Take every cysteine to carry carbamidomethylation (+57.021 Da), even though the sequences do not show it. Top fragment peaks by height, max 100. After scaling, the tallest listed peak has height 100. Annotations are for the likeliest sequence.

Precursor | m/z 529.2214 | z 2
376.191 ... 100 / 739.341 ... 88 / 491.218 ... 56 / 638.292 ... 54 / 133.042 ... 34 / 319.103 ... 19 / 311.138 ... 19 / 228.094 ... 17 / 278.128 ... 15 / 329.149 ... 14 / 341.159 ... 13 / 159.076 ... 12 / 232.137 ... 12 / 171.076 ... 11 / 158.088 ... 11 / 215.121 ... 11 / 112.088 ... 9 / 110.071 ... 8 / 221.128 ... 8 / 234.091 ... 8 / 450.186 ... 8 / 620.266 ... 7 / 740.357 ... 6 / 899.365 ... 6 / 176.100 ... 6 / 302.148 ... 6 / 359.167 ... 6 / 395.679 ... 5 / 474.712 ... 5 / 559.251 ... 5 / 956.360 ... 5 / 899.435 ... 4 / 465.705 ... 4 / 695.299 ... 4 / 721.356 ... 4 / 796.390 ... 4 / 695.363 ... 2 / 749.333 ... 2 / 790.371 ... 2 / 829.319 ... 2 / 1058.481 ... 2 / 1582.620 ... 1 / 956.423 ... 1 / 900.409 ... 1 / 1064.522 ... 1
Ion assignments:
112.088  imm(R-NH3)
133.042  imm(C(cam))
159.076  b2
232.137  y2
302.148  y3-NH3
311.138  y6-NH3 2+
319.103  b3
359.167  y4-NH3
376.191  y4
450.186  y8 2+
491.218  y5
638.292  y6
739.341  y7
899.365  y8
Putative peptide: TGCTFDGSGR
Reliability: very strong
Modifications: only the fixed ones
Matched intensity: 69%
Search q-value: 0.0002
Residues whose order the peaks leave open: T1-G2, G7-S8, G9-R10

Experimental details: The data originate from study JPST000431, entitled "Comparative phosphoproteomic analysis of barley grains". Proteolysis: trypsin. Which instrument? TripleTOF 5600.